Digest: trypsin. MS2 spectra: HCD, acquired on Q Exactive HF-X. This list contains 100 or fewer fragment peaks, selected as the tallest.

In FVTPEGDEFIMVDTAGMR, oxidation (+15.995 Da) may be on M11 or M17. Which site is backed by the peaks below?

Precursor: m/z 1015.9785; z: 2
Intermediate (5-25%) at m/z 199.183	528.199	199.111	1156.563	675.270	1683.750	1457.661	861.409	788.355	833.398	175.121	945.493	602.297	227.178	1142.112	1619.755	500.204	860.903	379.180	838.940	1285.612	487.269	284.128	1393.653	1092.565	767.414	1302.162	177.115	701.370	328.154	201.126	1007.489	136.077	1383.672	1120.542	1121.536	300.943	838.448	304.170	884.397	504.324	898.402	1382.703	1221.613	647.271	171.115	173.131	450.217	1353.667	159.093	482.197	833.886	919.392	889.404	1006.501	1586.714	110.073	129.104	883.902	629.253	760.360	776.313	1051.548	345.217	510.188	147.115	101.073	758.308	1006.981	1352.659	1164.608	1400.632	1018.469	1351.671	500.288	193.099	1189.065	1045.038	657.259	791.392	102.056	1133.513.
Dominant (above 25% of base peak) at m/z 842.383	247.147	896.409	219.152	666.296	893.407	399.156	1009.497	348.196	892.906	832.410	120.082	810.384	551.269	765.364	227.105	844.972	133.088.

The site is M17, and the peptide is written FVTPEGDEFIMVDTAGM[+15.9949]R. M17, not M11, is consistent with y5+ at 551.269, y6+ at 666.296 and y7+ at 765.364.

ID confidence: firm, 99%
Explained peaks:
102.056,Imm-E
120.082,Imm-F
171.115,internal TP-CO
173.131,internal VT-CO
175.121,y1+
199.111,internal TP
201.126,internal VT
219.152,a2+
227.105,internal PE
247.147,b2+
284.128,internal PEG
328.154,internal TPE
348.196,b3+
379.180,y3+
399.156,internal PEGD
450.217,y4+
487.269,y5-CH4SO+
528.199,internal PEGDE
551.269,y5+
602.297,y6-CH4SO+
666.296,y6+
675.270,internal PEGDEF
701.370,y7-CH4SO+
765.364,y7+
810.384,y15-CH4SO++
832.410,y8-CH4SO+
842.383,y15++
860.903,y16-CH4SO++
861.409,y16-CH4SO++ 13C
883.902,y16-H2O++
884.397,y16-NH3++
892.906,y16++
893.407,y16++ 13C
896.409,y8+
945.493,y9-CH4SO+
1006.981,p-H2O++
1007.489,p-H2O++ 13C
1009.497,y9+
1092.565,y10-CH4SO+
1156.563,y10+
1221.613,y11-CH4SO+
1285.612,y11+
1393.653,y13-CH4SO+
1400.632,y12+
1457.661,y13+
1586.714,y14+
1619.755,y15-CH4SO+
1683.750,y15+